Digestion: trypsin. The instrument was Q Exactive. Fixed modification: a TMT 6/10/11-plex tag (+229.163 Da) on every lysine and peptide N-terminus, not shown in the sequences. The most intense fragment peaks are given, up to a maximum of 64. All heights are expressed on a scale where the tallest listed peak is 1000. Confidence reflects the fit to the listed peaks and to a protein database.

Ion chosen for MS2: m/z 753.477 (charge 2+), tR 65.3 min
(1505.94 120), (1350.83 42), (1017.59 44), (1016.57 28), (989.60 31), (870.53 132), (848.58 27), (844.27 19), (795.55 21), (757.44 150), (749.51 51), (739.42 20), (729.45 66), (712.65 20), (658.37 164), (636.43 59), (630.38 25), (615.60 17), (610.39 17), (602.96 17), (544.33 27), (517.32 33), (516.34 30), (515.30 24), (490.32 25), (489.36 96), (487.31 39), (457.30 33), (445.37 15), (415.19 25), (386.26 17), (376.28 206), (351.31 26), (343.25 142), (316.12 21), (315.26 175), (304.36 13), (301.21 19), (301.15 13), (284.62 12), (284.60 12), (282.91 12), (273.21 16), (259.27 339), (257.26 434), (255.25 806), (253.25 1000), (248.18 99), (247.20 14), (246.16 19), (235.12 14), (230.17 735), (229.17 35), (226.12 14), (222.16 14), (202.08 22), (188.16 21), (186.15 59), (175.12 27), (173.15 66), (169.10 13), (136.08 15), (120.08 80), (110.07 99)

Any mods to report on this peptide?
None to report.

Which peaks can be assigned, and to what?
intact tag 230.17
y1 376.28
a1 315.26
b4 658.37
b5 757.44
b1 343.25
b6 870.53
parent 1505.94
y2 489.36
Imm-F 120.08
a5 729.45
y3 636.43
y4 749.51
b7 1017.59
b2 457.30
a7 989.60
a3 516.34
y5 848.58
b3 544.33
a4 630.38
int NSNV 415.19
int NSN 316.12
int SNV 301.15

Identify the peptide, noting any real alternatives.
  INSNVLFIK (0.99)

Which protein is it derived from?
ER membrane protein complex subunit 1 (KIW84_050750, A0A9D4WM46, Pisum sativum), residues 288 to 296.

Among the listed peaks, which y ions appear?
y1, y2, y3, y4 and y5.

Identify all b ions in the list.
b1, b2, b3, b4, b5, b6 and b7.